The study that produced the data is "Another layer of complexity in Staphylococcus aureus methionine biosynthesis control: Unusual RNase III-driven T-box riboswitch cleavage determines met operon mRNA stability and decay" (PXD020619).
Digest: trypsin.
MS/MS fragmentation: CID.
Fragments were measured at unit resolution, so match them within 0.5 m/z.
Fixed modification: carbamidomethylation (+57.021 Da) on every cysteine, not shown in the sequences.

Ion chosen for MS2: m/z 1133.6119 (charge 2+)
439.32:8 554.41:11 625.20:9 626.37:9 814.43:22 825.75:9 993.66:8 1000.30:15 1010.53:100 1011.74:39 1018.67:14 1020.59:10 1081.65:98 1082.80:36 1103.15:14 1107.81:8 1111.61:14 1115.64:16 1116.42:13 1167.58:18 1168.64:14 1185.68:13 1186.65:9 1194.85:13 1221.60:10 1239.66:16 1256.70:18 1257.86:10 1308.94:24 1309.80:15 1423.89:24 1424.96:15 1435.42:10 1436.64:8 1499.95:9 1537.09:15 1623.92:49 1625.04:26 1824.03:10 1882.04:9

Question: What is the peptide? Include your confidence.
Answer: GTNIGSISLDNIAPVFIDVANK[+8.0142]
How sure: 0.99

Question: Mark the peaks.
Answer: 1010.53 (y9), 1081.65 (y10), 1623.92 (y15), 1082.80 (y10 13C), 1625.04 (y15 13C), 1423.89 (y13), 1308.94 (y12), 814.43 (y7), 1256.70 (b13), 1167.58 (b12-H2O), 1239.66 (b13-NH3), 1424.96 (y13 13C), 1309.80 (y12 13C), 1537.09 (y14), 1185.68 (b12), 1194.85 (y11), 554.41 (y5), 1824.03 (y17), 1257.86 (b13 13C), 626.37 (b7-NH3), 1186.65 (b12 13C), 625.20 (b7-H2O), 439.32 (y4), 993.66 (y9-NH3)

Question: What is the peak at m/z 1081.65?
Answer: The ion y10 gives the peak at m/z 1081.65; it corresponds to the last 10 residues (APVFIDVANK), charge 1+.

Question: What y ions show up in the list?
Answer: y4, y5, y7, y9, y10, y11, y12, y13, y14, y15 and y17.